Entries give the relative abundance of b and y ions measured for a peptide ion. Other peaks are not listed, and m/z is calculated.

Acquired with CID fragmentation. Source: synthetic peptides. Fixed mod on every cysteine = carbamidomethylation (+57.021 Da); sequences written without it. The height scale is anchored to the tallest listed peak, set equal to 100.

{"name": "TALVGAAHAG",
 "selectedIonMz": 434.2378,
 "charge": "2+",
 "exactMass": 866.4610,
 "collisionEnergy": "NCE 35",
 "Mz": [147.076, 173.092, 213.608, 242.119, 284.135, 286.176, 291.653, 348.195, 355.172, 361.203, 385.245, 396.722, 426.210, 442.266, 483.231, 513.303, 582.299, 584.340, 695.383, 721.399],
 "h": [1, 20, 4, 1, 5, 32, 1, 28, 10, 12, 73, 8, 38, 4, 100, 6, 48, 7, 45, 8],
 "label": ["y2", "b2", "y5(2+)", "y6(2+)", "y3", "b3", "y7(2+)", "y8(2+)", "y4", "b8(2+)", "b4", "b9(2+)", "y5", "b5", "y6", "b6", "y7", "b7", "y8", "b8"]}

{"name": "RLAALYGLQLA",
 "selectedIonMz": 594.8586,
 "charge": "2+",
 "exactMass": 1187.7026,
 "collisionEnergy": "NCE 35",
 "Mz": [203.139, 331.198, 341.230, 412.267, 429.763, 444.282, 493.793, 501.303, 525.351, 550.335, 664.366, 688.414, 745.436, 777.451, 848.488, 858.520, 986.578],
 "h": [5, 3, 2, 5, 12, 1, 33, 4, 11, 100, 8, 12, 6, 2, 1, 13, 30],
 "label": ["y2", "y3", "b3", "b4", "b8(2+)", "y4", "b9(2+)", "y5", "b5", "b10(2+)", "y6", "b6", "b7", "y7", "y8", "b8", "b9"]}

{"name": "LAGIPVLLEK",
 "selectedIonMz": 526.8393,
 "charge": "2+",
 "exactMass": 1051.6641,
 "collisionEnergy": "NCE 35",
 "Mz": [185.128, 242.150, 349.726, 355.234, 698.445, 777.523, 868.550, 939.587],
 "h": [5, 9, 1, 35, 100, 2, 21, 2],
 "label": ["b2", "b3", "y6(2+)", "b4", "y6", "b8", "y8", "y9"]}

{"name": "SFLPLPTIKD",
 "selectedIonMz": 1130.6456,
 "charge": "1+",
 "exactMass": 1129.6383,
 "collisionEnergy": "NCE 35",
 "Mz": [375.224, 445.245, 476.271, 558.329, 573.324, 655.381, 686.408, 756.429, 783.461, 869.513, 896.545, 997.608, 1043.614],
 "h": [2, 2, 3, 6, 69, 1, 3, 10, 100, 26, 22, 4, 2],
 "label": ["y3", "b4", "y4", "b5", "y5", "b6", "y6", "b7", "y7", "b8", "y8", "b9", "y9"]}

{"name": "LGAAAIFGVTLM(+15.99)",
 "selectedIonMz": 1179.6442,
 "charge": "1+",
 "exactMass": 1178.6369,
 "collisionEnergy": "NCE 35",
 "Mz": [380.185, 384.224, 479.253, 497.308, 536.275, 644.377, 683.343, 701.398, 796.427, 800.466, 867.464, 901.514, 938.502, 1009.539, 1014.598, 1066.560],
 "h": [2, 2, 3, 8, 6, 18, 47, 13, 21, 100, 10, 54, 2, 5, 64, 1],
 "label": ["y3", "b5", "y4", "b6", "y5", "b7", "y6", "b8", "y7", "b9", "y8", "b10", "y9", "y10", "b11", "y11"]}

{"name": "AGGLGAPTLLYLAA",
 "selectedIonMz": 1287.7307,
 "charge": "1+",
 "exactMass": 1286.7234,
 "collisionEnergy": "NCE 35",
 "Mz": [625.330, 663.408, 738.414, 851.499, 861.508, 932.545, 1014.562, 1102.651, 1127.646, 1159.672, 1198.683, 1216.694],
 "h": [2, 1, 8, 17, 19, 6, 39, 2, 85, 4, 100, 2],
 "label": ["b8", "y6", "b9", "b10", "y8", "y9", "b11", "y11", "b12", "y12", "b13", "y13"]}

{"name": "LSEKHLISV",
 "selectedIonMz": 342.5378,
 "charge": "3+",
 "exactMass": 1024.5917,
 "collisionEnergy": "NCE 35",
 "Mz": [118.086, 201.123, 205.118, 284.676, 298.164, 354.706, 411.248, 413.245, 431.286, 454.764, 456.761, 708.404],
 "h": [6, 3, 5, 1, 2, 2, 10, 6, 2, 100, 50, 3],
 "label": ["y1", "b2", "y2", "y5(2+)", "b5(2+)", "b6(2+)", "b7(2+)", "y7(2+)", "y4", "b8(2+)", "y8(2+)", "b6"]}

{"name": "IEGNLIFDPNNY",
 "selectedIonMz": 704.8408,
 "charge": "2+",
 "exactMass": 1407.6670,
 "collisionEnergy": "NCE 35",
 "Mz": [243.134, 296.124, 300.155, 410.167, 414.198, 507.220, 527.282, 622.247, 640.366, 769.315, 787.435, 882.399, 902.462, 995.483, 999.515, 1109.526, 1113.557, 1227.600],
 "h": [7, 4, 3, 2, 8, 42, 36, 86, 100, 72, 51, 43, 52, 10, 5, 1, 14, 12],
 "label": ["b2", "y2", "b3", "y3", "b4", "y4", "b5", "y5", "b6", "y6", "b7", "y7", "b8", "y8", "b9", "y9", "b10", "b11"]}

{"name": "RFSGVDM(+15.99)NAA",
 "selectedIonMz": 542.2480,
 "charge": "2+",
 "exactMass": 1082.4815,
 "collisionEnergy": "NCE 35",
 "Mz": [304.177, 448.230, 462.206, 497.724, 547.299, 662.326, 693.287, 780.319, 809.361, 923.404],
 "h": [2, 8, 7, 100, 2, 2, 1, 1, 2, 2],
 "label": ["b2", "b4", "b8(2+)", "b9(2+)", "b5", "b6", "y7", "y8", "b7", "b8"]}

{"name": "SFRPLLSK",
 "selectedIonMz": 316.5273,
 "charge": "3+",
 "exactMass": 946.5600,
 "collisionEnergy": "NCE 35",
 "Mz": [147.113, 174.118, 196.108, 230.660, 234.145, 235.108, 244.634, 279.186, 301.176, 347.229, 357.237, 357.719, 391.209, 401.235, 430.771, 460.313, 557.366, 601.346],
 "h": [6, 4, 3, 2, 9, 13, 2, 9, 12, 19, 100, 38, 5, 3, 48, 2, 1, 4],
 "label": ["y1", "y3(2+)", "b3(2+)", "y4(2+)", "y2", "b2", "b4(2+)", "y5(2+)", "b5(2+)", "y3", "y6(2+)", "b6(2+)", "b3", "b7(2+)", "y7(2+)", "y4", "y5", "b5"]}

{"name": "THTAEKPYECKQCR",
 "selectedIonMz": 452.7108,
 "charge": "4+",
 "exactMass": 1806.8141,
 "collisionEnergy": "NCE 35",
 "Mz": [175.119, 223.450, 232.108, 239.114, 335.150, 340.162, 376.171, 380.836, 383.198, 411.199, 423.534, 440.692, 463.208, 464.730, 490.227, 522.224, 523.910, 529.251, 540.241, 545.241, 569.596, 570.750, 591.303, 609.266, 634.797, 668.336, 673.314, 699.319, 734.837, 751.334],
 "h": [1, 3, 2, 19, 4, 3, 20, 52, 1, 2, 22, 5, 8, 3, 15, 18, 100, 6, 10, 2, 5, 65, 2, 2, 3, 3, 2, 3, 1, 1],
 "label": ["y1", "b6(3+)", "y3(2+)", "b2", "y2", "b3", "y5(2+)", "y8(3+)", "b7(2+)", "b4", "y9(3+)", "y6(2+)", "y3", "b8(2+)", "y11(3+)", "y7(2+)", "y12(3+)", "b9(2+)", "b5", "b13(3+)", "y13(3+)", "y8(2+)", "y4", "b10(2+)", "y9(2+)", "b6", "b11(2+)", "y10(2+)", "y11(2+)", "y5"]}

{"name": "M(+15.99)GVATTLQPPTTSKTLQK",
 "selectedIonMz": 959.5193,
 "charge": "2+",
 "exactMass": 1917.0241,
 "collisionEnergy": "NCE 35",
 "Mz": [304.133, 476.217, 489.303, 690.349, 704.430, 765.895, 772.438, 805.478, 807.957, 818.408, 857.491, 886.002, 886.467, 906.525, 915.460, 1003.578, 1100.631, 1214.609, 1228.690, 1341.774, 1442.821, 1543.869, 1614.906, 1643.867],
 "h": [2, 2, 2, 3, 2, 3, 2, 1, 5, 11, 2, 2, 4, 6, 9, 3, 100, 1, 9, 7, 6, 3, 2, 2],
 "label": ["b3", "b5", "y4", "b7", "y6", "b15(2+)", "y14(2+)", "y7", "y15(2+)", "b8", "y16(2+)", "y17(2+)", "b17(2+)", "y8", "b9", "y9", "y10", "b12", "y11", "y12", "y13", "y14", "y15", "b16"]}

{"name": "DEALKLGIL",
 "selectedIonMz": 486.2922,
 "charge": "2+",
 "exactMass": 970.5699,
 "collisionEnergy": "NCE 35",
 "Mz": [245.077, 302.207, 316.114, 364.257, 415.292, 420.745, 429.198, 543.386, 557.293, 656.471, 670.377, 727.398, 840.483],
 "h": [58, 2, 39, 2, 14, 7, 37, 57, 6, 47, 4, 100, 47],
 "label": ["b2", "y3", "b3", "y7(2+)", "y4", "b8(2+)", "b4", "y5", "b5", "y6", "b6", "b7", "b8"]}

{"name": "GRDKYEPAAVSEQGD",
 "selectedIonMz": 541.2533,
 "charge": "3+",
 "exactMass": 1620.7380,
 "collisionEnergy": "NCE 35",
 "Mz": [191.066, 319.125, 375.182, 448.167, 459.227, 494.746, 535.199, 544.280, 587.796, 620.315, 634.268, 652.318, 716.347, 744.857, 749.358],
 "h": [6, 9, 2, 1, 3, 10, 5, 2, 5, 1, 3, 35, 100, 35, 5],
 "label": ["y2", "y3", "b6(2+)", "y4", "b8(2+)", "b9(2+)", "y5", "b10(2+)", "b11(2+)", "b5", "y6", "b12(2+)", "b13(2+)", "b14(2+)", "b6"]}